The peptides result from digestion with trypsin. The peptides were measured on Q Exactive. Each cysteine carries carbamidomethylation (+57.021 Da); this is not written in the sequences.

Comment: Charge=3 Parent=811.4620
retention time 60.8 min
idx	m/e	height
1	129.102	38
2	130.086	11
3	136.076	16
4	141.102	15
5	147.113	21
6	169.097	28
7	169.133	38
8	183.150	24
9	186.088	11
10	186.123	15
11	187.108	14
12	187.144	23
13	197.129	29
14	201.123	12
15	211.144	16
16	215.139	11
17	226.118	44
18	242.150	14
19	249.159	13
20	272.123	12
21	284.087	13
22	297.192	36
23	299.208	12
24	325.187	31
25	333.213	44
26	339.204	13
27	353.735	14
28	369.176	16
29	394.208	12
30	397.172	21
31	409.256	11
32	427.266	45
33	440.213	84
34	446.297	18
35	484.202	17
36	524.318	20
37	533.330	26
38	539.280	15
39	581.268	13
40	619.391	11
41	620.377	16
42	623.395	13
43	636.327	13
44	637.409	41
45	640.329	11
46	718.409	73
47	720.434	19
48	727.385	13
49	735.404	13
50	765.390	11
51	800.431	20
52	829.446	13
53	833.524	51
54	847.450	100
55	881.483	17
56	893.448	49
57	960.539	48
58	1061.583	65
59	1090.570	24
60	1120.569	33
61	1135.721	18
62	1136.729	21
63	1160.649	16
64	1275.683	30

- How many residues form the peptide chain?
  Peptide length = 24 residues.

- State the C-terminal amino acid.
  K, that is, lysine.

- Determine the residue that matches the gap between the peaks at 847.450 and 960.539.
  gap=113.089; residue=leucine or isoleucine (L/I); residue mass=113.084

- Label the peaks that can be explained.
  m/z 129.102: y1-18
m/z 130.086: y1-17
m/z 141.102: b3-18^2+
m/z 147.113: y1
m/z 169.097: int PA
m/z 169.133: int PV-28
m/z 183.150: int PI-28
m/z 186.088: int GQ
m/z 186.123: int GK
m/z 187.108: int SV
m/z 197.129: int PV
m/z 201.123: int VT
m/z 211.144: int PI
m/z 215.139: y4-17^2+
m/z 226.118: int QP
m/z 272.123: int GVD
m/z 299.208: b3
m/z 325.187: int VPAG
m/z 333.213: y3
m/z 339.204: int QPI
m/z 409.256: b4-18
m/z 427.266: b4
m/z 440.213: int PAGVD
m/z 446.297: y4
m/z 524.318: b5
m/z 533.330: y5
m/z 539.280: int PAGVDV
m/z 619.391: b6-18
m/z 620.377: b6-17
m/z 637.409: b6
m/z 718.409: y7
m/z 800.431: y16^2+
m/z 829.446: y8-18
m/z 833.524: b8
m/z 847.450: y8
m/z 960.539: y9
m/z 1061.583: y10
m/z 1160.649: y11
m/z 1275.683: y12

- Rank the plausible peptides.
  IGKQPIPVPAGVDVTIEGQSISVK (very high, 99%)

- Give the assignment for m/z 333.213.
  Peak at m/z 333.213, assigned y3: the last 3 residues (SVK), charge 1+.

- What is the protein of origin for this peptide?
  Large ribosomal subunit protein uL6 (rplF, P9WH81), residues 4 to 27.